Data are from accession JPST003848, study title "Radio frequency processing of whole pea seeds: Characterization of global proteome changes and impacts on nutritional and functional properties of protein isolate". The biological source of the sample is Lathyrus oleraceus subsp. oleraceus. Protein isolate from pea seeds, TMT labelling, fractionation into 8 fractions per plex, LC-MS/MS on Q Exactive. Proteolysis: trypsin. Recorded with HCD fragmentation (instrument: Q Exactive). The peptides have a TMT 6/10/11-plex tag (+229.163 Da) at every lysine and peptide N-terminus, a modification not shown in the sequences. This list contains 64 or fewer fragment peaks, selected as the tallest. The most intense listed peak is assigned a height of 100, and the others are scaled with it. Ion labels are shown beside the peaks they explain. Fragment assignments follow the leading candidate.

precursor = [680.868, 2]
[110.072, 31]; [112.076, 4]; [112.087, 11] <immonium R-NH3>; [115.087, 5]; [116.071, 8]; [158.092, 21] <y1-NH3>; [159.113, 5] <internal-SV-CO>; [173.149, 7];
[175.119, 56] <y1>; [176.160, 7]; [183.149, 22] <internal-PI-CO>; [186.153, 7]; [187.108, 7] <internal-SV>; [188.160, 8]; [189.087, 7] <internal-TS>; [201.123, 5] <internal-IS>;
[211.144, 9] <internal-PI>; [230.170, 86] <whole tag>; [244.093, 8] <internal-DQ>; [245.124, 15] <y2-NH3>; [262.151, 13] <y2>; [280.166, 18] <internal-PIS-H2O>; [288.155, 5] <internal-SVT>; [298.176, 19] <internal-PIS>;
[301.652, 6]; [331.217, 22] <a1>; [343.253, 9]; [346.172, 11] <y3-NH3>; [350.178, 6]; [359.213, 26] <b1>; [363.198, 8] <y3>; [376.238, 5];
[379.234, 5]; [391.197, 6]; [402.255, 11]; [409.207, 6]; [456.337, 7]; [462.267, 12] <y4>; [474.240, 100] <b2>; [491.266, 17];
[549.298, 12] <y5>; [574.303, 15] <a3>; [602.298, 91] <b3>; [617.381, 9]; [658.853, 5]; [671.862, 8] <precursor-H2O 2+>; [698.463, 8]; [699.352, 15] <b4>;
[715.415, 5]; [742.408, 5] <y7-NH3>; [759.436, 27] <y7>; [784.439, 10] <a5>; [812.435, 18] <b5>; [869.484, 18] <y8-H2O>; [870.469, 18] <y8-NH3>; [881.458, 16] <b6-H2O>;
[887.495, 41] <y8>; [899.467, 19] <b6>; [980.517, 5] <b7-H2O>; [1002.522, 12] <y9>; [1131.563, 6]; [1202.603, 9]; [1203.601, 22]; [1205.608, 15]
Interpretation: EDQPISVTSR
Estimated confidence: 0.99
Close rivals: none
Modifications: only the fixed ones; Calculated mass: 1359.7197 Da; Share of listed intensity explained: 78%; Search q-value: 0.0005; From protein: RRM domain-containing protein (KIW84_063745, A0A9D4WCF7); Protein positions: 84-93